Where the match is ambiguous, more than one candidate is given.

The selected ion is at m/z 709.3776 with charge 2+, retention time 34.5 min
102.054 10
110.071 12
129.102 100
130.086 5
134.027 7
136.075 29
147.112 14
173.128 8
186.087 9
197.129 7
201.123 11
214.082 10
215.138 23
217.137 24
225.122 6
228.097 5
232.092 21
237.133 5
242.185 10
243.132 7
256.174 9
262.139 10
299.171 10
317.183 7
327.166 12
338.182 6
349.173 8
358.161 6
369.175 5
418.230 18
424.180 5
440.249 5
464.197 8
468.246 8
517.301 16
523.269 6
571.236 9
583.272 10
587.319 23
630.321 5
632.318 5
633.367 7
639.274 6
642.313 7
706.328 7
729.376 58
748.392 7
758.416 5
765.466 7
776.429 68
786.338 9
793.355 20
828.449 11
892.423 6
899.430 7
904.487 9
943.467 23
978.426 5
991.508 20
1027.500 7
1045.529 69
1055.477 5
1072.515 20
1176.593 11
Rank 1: MLKPGDPGGSAFLK (90%)
Modifications: none
Chemical formula: C64H104N16O18S
Intensity explained: 36%
Bonds covered: 4 of 13
Residues whose order the peaks leave open: M1-L2, P4-D6, P7-L13
Interpreted peaks: y1-H2O at 129.10; y11 at 1045.53; y8 at 776.43; a2 at 217.14; y12^2 at 587.32; y1 at 147.11; y2-H2O at 242.19; y11^2 at 523.27; PGDPG internal at 424.18; y1-NH3 at 130.09; y8-H2O at 758.42

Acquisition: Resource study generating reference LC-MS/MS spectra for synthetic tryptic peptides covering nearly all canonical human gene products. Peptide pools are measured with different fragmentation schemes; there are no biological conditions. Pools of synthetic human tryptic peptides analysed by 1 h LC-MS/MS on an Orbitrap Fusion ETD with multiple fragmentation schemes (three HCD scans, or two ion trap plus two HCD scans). Sample details: run type: standard. Fragmentation used: HCD. The peptides are synthetic standards.